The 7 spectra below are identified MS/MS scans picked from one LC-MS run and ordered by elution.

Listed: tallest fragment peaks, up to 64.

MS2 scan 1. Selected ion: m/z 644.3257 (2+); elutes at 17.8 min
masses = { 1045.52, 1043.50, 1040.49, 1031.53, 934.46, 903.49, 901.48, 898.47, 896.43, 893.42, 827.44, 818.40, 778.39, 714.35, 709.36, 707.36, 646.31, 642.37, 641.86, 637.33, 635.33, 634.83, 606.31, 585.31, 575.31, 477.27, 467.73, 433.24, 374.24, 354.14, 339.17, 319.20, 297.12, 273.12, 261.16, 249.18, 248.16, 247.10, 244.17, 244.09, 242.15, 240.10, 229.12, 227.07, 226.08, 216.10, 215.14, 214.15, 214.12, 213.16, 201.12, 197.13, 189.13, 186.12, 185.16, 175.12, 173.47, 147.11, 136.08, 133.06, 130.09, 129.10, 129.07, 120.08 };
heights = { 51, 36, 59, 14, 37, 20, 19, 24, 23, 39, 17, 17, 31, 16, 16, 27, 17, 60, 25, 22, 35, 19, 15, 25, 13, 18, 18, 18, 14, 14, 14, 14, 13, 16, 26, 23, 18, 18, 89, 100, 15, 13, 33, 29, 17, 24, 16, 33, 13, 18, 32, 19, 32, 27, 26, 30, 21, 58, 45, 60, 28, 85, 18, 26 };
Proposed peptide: QQGGATNAWINK
Est. probability: 0.90
Other possibilities: n/a
Mods: none
Error: +0.1 ppm
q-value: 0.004
Residues whose order the peaks leave open: G3-W9
Assignments:
ion	m/z
y1-H2O	129.10
y1-NH3	130.09
y1	147.11
b2-NH3	240.10
y2	261.16
b3-NH3	297.12
b4-NH3	354.14
y3	374.24
precursor-H2O^2	635.33
y10	1031.53

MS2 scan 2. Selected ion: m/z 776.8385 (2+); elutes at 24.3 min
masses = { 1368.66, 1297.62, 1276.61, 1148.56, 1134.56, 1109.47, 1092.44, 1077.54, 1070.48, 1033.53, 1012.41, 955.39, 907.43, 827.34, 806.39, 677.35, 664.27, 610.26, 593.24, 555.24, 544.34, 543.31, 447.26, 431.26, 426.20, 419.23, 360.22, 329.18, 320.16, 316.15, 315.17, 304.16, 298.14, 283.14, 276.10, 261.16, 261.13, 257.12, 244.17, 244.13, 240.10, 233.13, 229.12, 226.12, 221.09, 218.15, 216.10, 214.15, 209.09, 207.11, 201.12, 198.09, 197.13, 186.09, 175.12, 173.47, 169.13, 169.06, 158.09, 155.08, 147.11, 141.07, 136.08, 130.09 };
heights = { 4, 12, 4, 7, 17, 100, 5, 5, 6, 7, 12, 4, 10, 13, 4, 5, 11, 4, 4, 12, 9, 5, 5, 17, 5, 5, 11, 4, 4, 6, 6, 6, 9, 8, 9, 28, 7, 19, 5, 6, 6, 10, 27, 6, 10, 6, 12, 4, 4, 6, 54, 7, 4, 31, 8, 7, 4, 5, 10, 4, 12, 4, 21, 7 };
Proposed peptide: DLSQPGQYAC[+57.0215]EER
Est. probability: 0.99
Other possibilities: n/a
Mods: carbamidomethylation on C10
Error: +0.0 ppm
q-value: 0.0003
Residues whose order the peaks leave open: D1-L2, C10-E11
Assignments:
ion	m/z
Imm-Y	136.08
internal PG	155.08
y1-NH3	158.09
y1	175.12
internal GQ	186.09
internal SQ-H2O	198.09
a2	201.12
internal SQ	216.10
internal QP	226.12
b2	229.12
internal QPG	283.14
b3-H2O	298.14
y2	304.16
b3	316.15
internal LSQ	329.18
b4-H2O	426.20
y9^2	555.24
y4	593.24
y10-H2O^2	610.26
y5	664.27
y6	827.34
y7	955.39
y8	1012.41
y9-NH3	1092.44
y9	1109.47
Likely also present: AGM[+15.9949]QDSEC[+57.0215]IIAVNK (2+), giving y1 147.11, y2 261.16, b3 276.10, y3 360.22, y4 431.26, y5 544.34, y9 1033.53, y10 1148.56, y11 1276.61

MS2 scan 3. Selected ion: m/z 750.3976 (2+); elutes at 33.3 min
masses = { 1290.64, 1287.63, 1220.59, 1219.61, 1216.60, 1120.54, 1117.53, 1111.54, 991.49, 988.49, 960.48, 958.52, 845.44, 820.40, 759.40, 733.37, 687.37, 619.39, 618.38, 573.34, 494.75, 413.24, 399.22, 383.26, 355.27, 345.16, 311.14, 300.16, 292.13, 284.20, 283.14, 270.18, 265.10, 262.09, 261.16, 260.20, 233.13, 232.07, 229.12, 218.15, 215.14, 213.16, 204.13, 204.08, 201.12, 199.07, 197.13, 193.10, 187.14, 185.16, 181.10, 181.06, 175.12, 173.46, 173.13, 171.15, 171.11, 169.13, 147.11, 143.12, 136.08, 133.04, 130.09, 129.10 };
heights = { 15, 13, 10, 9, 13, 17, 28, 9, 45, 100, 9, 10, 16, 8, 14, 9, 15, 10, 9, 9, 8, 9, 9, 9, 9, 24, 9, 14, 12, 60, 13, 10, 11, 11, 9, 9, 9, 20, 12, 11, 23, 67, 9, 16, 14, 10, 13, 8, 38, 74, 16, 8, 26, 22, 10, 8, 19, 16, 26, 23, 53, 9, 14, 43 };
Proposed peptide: IVAVEPASC[+57.0215]PSLTR
Est. probability: 0.99
Other possibilities: n/a
Mods: carbamidomethylation on C9
Error: -0.5 ppm
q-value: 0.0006
Residues whose order the peaks leave open: I1-V2, P6-A7, P10-S11, L12-T13
Assignments:
ion	m/z
Imm-C(cam)	133.04
y1	175.12
a2	185.16
b2	213.16
internal VAV	270.18
b3	284.20
internal AVE	300.16
a4	355.27
b4	383.26
internal VAVE	399.22
y9^2	494.75
y5	573.34
y6	733.37
y7	820.40
y9	988.49
b11	1111.54
y10	1117.53
y11	1216.60
y12	1287.63

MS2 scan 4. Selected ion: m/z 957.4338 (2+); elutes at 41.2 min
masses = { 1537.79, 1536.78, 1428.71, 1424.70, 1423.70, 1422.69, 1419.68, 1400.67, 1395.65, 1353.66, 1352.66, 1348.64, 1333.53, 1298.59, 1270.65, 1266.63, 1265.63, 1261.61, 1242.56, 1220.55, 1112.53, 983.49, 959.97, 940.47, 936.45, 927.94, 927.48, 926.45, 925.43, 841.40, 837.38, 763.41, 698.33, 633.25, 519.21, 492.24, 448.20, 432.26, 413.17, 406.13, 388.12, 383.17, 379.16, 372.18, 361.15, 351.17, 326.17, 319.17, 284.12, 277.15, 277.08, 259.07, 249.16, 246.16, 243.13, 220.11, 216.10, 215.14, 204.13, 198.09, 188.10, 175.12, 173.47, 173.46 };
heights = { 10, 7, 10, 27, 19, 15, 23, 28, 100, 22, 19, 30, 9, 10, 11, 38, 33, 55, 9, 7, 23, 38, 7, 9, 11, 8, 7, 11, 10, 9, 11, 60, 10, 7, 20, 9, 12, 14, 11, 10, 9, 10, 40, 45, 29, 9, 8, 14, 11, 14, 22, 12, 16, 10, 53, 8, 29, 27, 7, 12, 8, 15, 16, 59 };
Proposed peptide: LEEM[+15.9949]PGEEGYPAYLGSR
Est. probability: 0.99
Other possibilities: n/a
Mods: oxidation on M4
Error: +0.9 ppm
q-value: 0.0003
Residues whose order the peaks leave open: L1-E2, G6-E7, G9-Y10, P11-Y13, G15-S16
Assignments:
ion	m/z
y1	175.12
a2	215.14
b2	243.13
internal PGE	284.12
y3	319.17
b3	372.18
internal EEM[+15.9949]-H2O	388.12
internal EEM[+15.9949]	406.13
internal PGEE	413.17
y4	432.26
b4	519.21
internal PGEEGY	633.25
y13^2	698.33
y7	763.41
precursor-CH4SO^2	925.43
y9	983.49
y10	1112.53
y12	1298.59
y13	1395.65

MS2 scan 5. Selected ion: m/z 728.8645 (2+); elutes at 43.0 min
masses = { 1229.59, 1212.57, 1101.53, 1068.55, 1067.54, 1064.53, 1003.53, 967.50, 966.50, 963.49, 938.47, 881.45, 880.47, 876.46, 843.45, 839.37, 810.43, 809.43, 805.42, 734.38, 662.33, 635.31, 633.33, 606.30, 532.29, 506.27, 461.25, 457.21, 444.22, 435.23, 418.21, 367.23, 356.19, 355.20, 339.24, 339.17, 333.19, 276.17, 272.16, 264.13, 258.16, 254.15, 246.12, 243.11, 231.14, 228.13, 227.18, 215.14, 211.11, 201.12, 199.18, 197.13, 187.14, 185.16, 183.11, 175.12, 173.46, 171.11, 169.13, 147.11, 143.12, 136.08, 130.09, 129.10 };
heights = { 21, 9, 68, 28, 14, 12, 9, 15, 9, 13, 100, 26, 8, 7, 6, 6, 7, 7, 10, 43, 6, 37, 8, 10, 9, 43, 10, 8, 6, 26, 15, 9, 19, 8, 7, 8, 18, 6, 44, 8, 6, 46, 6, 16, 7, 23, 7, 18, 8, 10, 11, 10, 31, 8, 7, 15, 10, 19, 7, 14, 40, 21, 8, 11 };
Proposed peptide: INQYGFVEAPYR
Est. probability: 0.99
Other possibilities: n/a
Mods: none
Error: -0.1 ppm
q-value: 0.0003
Residues whose order the peaks leave open: I1-N2, P10-Y11
Assignments:
ion	m/z
Imm-Y	136.08
y1	175.12
b2-NH3	211.11
b2	228.13
internal NQ	243.11
b3-NH3	339.17
b3	356.19
y3-NH3	418.21
y3	435.23
y4	506.27
y10-H2O^2	606.30
y5	635.31
y6	734.38
y7	881.45
y8	938.47
y9	1101.53
y10-NH3	1212.57
y10	1229.59

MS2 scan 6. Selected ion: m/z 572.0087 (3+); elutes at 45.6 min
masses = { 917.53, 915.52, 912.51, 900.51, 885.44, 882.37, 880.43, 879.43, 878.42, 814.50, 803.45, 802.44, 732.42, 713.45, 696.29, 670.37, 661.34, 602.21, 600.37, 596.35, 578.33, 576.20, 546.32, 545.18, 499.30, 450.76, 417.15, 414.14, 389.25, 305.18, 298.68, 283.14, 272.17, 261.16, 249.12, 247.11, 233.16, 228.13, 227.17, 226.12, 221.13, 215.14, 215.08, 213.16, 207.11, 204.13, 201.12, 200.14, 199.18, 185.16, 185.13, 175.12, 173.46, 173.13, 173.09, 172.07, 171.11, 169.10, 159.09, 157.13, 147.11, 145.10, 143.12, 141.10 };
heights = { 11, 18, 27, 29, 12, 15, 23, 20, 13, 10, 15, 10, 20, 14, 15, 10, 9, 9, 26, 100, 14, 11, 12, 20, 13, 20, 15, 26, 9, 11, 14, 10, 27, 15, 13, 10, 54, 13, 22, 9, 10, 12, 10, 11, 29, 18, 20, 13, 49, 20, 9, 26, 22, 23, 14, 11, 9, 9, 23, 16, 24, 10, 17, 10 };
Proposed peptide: KITASVITPASVAQSIK
Est. probability: 0.90
Other possibilities: n/a
Mods: none
Error: +0.4 ppm
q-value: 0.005
Residues whose order the peaks leave open: K1-V6, S11-V12, A13-I16
Assignments:
ion	m/z
y1	147.11
y9^2	450.76
y5	546.32
b6	600.37
b7	713.45
y7	732.42
y8	803.45
b8	814.50
y9	900.51

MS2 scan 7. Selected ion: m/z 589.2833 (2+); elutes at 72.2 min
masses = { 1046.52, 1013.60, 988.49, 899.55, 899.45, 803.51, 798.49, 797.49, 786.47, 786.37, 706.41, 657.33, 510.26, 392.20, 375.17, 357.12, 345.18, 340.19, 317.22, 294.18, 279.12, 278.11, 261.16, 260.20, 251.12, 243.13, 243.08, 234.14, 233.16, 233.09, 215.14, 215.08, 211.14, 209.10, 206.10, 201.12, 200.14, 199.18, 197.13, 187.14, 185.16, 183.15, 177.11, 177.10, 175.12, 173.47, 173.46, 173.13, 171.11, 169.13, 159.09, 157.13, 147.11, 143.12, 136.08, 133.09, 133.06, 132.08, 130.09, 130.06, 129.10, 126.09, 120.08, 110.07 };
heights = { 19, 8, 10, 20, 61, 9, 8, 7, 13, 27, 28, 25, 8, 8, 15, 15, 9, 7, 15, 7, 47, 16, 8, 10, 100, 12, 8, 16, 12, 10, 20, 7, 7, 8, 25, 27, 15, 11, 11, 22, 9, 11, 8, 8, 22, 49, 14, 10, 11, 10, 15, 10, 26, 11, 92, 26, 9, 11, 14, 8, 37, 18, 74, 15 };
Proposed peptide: MFLEFFESK
Est. probability: 0.99
Other possibilities: n/a
Mods: none
Error: -0.4 ppm
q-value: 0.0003
Residues whose order the peaks leave open: F6-E7
Assignments:
ion	m/z
Imm-F	120.08
y1-H2O	129.10
y1-NH3	130.09
y1	147.11
y2	234.14
a2	251.12
b2	279.12
y3-H2O	345.18
b3	392.20
y4	510.26
y5	657.33
y6	786.37
y7	899.45
y8	1046.52

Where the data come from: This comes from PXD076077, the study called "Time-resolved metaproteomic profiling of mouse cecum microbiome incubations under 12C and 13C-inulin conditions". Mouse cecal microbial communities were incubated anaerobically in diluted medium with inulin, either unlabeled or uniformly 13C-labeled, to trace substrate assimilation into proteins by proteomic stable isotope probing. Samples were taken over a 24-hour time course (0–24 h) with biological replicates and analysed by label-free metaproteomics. Proteins were subjected to digestion with trypsin. The instrument in this experiment was Orbitrap Fusion; ions were fragmented by HCD.